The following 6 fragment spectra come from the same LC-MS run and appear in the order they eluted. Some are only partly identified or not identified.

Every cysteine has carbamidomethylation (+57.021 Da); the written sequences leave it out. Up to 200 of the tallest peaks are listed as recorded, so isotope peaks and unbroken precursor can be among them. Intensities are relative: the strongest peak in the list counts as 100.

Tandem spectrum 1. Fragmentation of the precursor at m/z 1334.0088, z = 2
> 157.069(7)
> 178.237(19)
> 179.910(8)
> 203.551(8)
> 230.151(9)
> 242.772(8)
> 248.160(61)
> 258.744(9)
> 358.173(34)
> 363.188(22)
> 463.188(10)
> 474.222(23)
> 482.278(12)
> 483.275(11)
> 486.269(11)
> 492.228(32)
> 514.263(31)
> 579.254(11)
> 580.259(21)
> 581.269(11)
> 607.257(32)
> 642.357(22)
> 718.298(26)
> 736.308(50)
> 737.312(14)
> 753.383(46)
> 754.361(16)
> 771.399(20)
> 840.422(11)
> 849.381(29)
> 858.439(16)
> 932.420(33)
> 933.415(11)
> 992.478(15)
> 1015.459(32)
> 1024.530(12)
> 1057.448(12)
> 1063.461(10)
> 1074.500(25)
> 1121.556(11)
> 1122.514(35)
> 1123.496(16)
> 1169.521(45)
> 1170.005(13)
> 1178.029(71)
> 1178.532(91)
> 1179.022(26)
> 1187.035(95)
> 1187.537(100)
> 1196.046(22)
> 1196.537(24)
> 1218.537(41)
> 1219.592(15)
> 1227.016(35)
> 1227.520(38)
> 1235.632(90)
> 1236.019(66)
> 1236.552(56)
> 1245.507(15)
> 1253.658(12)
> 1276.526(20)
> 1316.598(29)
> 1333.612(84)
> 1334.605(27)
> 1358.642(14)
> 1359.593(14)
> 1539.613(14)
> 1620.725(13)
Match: KNDGVKESSES(+79.97)TNT(+79.97)T(+79.97)IEDEDTK
Assignment confidence: very low
Close rivals: KNDGVKESSES(+79.97)T(+79.97)NTT(+79.97)IEDEDTK - very low; KNDGVKESSEST(+79.97)NT(+79.97)T(+79.97)IEDEDTK - very low; KNDGVKESSES(+79.97)T(+79.97)NT(+79.97)TIEDEDTK - very low
The site of the modification is ambiguous.
Labelled peaks (best match):
mz,ion
230.151,y2-H2O
248.160,y2
358.173,b3
363.188,y3
474.222,y4-H2O
486.269,a5
492.228,y4
514.263,b5
607.257,y5
642.357,b6
718.298,y6-H2O
736.308,y6
737.312,y6 iso1
753.383,b7-H2O
754.361,b7-NH3
771.399,b7
840.422,b8-H2O
849.381,y7
858.439,b8
932.420,y8-H3PO4
933.415,y8-H3PO4 iso1
1074.500,b10
1358.642,b13-H3PO4
1539.613,b14-H3PO4

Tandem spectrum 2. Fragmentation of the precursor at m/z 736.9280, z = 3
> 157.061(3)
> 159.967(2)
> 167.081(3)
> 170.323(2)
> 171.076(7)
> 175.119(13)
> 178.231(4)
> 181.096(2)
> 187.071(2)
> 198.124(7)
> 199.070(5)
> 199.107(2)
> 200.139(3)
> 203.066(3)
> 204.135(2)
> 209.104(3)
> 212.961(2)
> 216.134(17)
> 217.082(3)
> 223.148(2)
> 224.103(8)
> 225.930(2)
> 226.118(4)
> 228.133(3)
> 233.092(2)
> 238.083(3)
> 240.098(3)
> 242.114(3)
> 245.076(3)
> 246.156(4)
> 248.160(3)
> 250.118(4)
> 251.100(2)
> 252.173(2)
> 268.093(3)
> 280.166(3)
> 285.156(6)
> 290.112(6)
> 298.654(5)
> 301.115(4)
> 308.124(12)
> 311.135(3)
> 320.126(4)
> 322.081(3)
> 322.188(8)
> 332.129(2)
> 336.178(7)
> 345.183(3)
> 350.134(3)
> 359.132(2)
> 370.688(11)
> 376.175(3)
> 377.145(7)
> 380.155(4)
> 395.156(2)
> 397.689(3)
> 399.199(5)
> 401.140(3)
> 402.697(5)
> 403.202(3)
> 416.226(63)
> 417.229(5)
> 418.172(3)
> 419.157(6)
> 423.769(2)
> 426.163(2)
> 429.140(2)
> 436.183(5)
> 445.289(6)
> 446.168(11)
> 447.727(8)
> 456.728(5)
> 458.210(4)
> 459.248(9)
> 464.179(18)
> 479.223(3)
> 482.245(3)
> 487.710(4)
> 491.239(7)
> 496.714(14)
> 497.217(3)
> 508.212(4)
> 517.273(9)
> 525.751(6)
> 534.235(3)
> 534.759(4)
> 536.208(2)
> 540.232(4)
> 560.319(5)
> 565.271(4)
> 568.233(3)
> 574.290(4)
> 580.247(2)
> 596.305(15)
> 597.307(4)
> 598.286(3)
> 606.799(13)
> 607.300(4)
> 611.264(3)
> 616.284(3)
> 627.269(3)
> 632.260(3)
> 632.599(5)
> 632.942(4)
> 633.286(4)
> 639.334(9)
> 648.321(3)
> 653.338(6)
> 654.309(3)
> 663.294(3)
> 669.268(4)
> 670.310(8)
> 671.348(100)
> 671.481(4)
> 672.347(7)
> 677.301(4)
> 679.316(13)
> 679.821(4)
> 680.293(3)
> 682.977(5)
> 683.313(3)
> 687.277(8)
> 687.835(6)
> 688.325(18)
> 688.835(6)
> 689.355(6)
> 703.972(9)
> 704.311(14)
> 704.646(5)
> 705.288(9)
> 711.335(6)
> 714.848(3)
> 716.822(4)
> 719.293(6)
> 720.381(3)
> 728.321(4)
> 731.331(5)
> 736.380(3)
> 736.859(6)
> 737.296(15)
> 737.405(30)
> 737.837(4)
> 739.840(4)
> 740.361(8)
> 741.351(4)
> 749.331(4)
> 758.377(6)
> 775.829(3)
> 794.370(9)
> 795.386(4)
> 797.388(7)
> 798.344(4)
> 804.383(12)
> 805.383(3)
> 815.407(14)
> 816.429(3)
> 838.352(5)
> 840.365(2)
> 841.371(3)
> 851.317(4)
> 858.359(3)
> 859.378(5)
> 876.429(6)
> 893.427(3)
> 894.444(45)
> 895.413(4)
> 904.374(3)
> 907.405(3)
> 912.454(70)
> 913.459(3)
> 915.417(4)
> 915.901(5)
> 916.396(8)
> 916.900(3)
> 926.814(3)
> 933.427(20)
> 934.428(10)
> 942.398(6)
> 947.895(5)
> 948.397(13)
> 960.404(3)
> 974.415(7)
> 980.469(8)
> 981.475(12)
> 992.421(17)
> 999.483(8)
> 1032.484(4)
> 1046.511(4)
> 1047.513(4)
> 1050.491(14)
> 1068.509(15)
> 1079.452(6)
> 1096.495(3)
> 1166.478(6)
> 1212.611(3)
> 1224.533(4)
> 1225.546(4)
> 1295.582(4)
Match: ES(+79.97)S(+79.97)DS(+79.97)TNTTIEDEDAKAR
Assignment confidence: very low
Close rivals: ES(+79.97)SDS(+79.97)T(+79.97)NTTIEDEDAKAR - very low; ES(+79.97)S(+79.97)DST(+79.97)NTTIEDEDAKAR - very low; ESS(+79.97)DS(+79.97)T(+79.97)NTTIEDEDAKAR - very low
The site of the modification is ambiguous.
Labelled peaks (best match):
mz,ion
175.119,y1
199.070,b2-H3PO4
223.148,y4^2+
246.156,y2
336.178,y6-H2O^2+
345.183,y6^2+
402.697,y7^2+
403.202,y7^2+ iso1
445.289,y4
458.210,y8-H2O^2+
560.319,y5
565.271,y10-H2O^2+
574.290,y10^2+
671.348,y6-H2O
672.347,y6-H2O iso1
689.355,y6
804.383,y7
805.383,y7 iso1
915.417,y8-H2O
916.396,y8-NH3
933.427,y8
934.428,y8 iso1
1046.511,y9
1047.513,y9 iso1

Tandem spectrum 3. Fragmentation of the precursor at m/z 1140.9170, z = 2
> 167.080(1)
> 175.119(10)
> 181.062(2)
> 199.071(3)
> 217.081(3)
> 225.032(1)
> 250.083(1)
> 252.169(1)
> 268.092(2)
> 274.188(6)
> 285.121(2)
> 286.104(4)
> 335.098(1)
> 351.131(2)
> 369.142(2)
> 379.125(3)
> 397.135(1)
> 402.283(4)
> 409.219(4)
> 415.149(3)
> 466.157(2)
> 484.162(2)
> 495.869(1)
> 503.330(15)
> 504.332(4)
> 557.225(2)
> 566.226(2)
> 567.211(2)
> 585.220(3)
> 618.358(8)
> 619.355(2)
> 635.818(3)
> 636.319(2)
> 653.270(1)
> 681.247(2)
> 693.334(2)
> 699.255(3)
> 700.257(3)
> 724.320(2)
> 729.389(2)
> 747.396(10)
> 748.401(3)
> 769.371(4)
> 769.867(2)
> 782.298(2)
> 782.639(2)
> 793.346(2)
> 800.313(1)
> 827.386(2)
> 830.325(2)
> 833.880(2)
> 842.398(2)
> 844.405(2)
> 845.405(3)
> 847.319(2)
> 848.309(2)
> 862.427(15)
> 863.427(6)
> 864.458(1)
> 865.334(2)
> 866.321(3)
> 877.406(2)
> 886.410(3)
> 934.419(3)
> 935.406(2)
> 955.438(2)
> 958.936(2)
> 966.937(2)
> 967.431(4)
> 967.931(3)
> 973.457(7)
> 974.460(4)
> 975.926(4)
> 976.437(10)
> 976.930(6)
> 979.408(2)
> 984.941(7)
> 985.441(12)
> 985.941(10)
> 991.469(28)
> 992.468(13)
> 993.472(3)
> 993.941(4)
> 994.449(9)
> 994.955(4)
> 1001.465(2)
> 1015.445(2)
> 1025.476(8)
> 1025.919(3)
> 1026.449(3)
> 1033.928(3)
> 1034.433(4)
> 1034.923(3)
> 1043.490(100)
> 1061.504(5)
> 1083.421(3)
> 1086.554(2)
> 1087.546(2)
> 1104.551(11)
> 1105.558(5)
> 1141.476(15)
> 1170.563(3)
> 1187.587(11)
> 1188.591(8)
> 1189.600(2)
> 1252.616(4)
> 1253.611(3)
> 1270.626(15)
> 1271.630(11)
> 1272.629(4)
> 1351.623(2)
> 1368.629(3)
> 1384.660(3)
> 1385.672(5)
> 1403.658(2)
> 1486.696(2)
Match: ESS(+79.97)ES(+79.97)TNTT(+79.97)IEDEDTKVR
Assignment confidence: very low
Close rivals: ESS(+79.97)EST(+79.97)NTT(+79.97)IEDEDTKVR - very low; ESS(+79.97)ES(+79.97)T(+79.97)NTTIEDEDTKVR - very low; ESS(+79.97)ES(+79.97)TNT(+79.97)TIEDEDTKVR - very low
The site of the modification is ambiguous.
Labelled peaks (best match):
mz,ion
175.119,y1
199.071,b2-H2O
217.081,b2
274.188,y2
286.104,b3-H3PO4
402.283,y3
415.149,b4-H3PO4
503.330,y4
504.332,y4 iso1
618.358,y5
729.389,y6-H2O
747.396,y6
748.401,y6 iso1
845.405,y7-NH3
862.427,y7
863.427,y7 iso1
973.457,y8-H2O
974.460,y8-H2O iso1
991.469,y8
992.468,y8 iso1
993.472,y8 iso2
1104.551,y9
1105.558,y9 iso1
1187.587,y10-H3PO4
1188.591,y10-H3PO4 iso1
1189.600,y10-H3PO4 iso2

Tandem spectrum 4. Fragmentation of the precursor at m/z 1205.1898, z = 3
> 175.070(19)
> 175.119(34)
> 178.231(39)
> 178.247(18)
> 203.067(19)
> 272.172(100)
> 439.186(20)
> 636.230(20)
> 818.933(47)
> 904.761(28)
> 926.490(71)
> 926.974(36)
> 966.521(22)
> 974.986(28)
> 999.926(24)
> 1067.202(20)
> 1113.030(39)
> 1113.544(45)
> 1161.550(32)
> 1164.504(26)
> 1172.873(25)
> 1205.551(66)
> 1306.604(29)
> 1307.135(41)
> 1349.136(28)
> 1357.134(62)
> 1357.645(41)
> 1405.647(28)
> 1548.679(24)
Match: SDAEEDGVTGSQDEEDSKPKAEEDEILNRS(+79.97)PR as its M+1 isotope
Assignment confidence: low
Close rivals: SDAEEDGVTGSQDEEDS(+79.97)KPKAEEDEILN(+0.98)RSPR - very low
Labelled peaks (best match):
mz,ion
175.070,a2
175.119,y1
203.067,b2
272.172,y2
974.986,y16^2+
1161.550,y19^2+
1405.647,y24^2+

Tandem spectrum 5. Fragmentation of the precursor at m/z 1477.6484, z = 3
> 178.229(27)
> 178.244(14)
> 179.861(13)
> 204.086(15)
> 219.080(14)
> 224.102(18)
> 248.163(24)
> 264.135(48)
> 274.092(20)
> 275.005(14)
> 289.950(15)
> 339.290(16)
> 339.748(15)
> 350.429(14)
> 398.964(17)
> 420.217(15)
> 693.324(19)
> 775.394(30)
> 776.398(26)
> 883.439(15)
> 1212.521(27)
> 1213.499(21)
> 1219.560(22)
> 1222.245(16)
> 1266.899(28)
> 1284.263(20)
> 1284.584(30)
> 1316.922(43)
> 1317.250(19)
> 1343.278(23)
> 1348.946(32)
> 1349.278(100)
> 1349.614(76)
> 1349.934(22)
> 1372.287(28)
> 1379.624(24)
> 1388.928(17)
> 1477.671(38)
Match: M(+15.99)ASPPPSGPPSAAHTPFHQS(+79.97)PVEEKSEPQDFQEDSWGDTK as its M+2 isotope
Assignment confidence: very low
Close rivals: M(+15.99)AS(+79.97)PPPSGPPSAAHTPFHQSPVEEKSEPQDFQEDSWGDTK as its M+2 isotope - very low; M(+15.99)ASPPPSGPPSAAHT(+79.97)PFHQSPVEEKSEPQDFQEDSWGDTK as its M+2 isotope - very low; M(+15.99)ASPPPSGPPSAAHTPFHQSPVEEKS(+79.97)EPQDFQEDSWGDTK as its M+2 isotope - very low
The site of the modification is ambiguous.
Labelled peaks (best match):
mz,ion
219.080,b2
248.163,y2
420.217,y4
693.324,y6
1212.521,y10

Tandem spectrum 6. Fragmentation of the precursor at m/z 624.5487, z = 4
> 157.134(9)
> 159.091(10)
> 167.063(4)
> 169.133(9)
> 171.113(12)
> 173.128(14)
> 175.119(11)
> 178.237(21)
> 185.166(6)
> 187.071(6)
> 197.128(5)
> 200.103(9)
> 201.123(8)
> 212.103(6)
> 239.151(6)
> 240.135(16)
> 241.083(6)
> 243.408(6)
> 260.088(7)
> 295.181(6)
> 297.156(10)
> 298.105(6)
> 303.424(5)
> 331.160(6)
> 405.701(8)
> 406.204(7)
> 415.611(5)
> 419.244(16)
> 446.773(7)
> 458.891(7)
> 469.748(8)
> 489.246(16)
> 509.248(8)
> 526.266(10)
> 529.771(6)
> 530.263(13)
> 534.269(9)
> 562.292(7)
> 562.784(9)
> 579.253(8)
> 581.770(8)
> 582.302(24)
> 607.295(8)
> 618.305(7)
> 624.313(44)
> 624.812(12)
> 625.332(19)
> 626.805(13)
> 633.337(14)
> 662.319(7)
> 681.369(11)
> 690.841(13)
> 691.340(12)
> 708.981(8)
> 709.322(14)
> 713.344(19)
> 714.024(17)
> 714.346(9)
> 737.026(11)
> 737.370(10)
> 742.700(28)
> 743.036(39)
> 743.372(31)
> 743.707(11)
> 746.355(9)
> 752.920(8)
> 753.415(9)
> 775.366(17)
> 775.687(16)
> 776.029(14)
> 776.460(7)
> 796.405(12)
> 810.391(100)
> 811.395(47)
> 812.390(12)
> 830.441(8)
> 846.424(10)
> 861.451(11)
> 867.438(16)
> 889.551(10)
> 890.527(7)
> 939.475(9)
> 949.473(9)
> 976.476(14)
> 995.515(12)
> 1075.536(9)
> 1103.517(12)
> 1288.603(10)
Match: GLS(+79.97)LSRFSWGAEGQKPGFGYGGR as its M+1 isotope
Assignment confidence: low
Close rivals: GLSLSRFS(+79.97)WGAEGQKPGFGYGGR as its M+1 isotope - very low; GLSLS(+79.97)RFSWGAEGQKPGFGYGGR as its M+1 isotope - very low
The site of the modification is ambiguous.
Labelled peaks (best match):
mz,ion
159.091,imm W
171.113,b2
175.119,y1
240.135,b3-H3PO4
405.701,y8^2+
406.204,y8^2+ iso1
469.748,y9^2+
509.248,y5
562.292,y11^2+
581.770,y21^4+
618.305,y12-NH3^2+
626.805,y12^2+
662.319,y13^2+
690.841,y14^2+
691.340,y14^2+ iso1
713.344,y7
714.346,y7 iso1
775.366,y21^3+
810.391,y8
811.395,y8 iso1
830.441,b8-H3PO4
1103.517,b20^2+

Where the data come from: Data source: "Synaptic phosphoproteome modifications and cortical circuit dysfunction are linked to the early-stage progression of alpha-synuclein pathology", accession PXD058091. Sample from Mus musculus. Sample details: strain: C57; material: sensorimotor cortex homogenate; treatment: monomeric alpha-synuclein (control); time: 3 months post-injection; extract: phosphopeptide enrichment (PolyMAC). For digestion, trypsin was used. The fragmentation method was HCD, and the measurements were made on Orbitrap Fusion Lumos.